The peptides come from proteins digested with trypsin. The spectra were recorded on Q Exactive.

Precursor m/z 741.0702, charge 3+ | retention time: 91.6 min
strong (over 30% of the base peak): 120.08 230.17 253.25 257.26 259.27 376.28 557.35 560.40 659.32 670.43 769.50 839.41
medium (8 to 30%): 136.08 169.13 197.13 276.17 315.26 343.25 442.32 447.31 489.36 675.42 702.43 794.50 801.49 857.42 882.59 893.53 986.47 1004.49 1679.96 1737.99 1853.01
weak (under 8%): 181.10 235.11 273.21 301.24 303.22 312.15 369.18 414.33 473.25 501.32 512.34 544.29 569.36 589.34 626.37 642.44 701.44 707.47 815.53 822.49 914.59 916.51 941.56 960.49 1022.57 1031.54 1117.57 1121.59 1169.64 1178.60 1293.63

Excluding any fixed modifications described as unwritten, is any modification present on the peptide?
Yes: a TMT 6/10/11-plex tag on the N-terminus and a TMT 6/10/11-plex tag on K16.

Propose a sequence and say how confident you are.
  (tmt)-DGAADPTFLYFSFALK(tmt): 0.99

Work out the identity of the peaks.
F immonium (120.08); Y immonium (136.08); whole tag (230.17); y1 (376.28); b3 (473.25); y2 (489.36); b4 (544.29); y3 (560.40); b5 (659.32); y4 (707.47); y5 (794.50); b7-H2O (839.41); b7 (857.42); y6 (941.56); b8-H2O (986.47); b8 (1004.49); b9 (1117.57)

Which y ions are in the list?
y1, y2, y3, y4, y5 and y6.

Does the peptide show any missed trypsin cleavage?
There are none.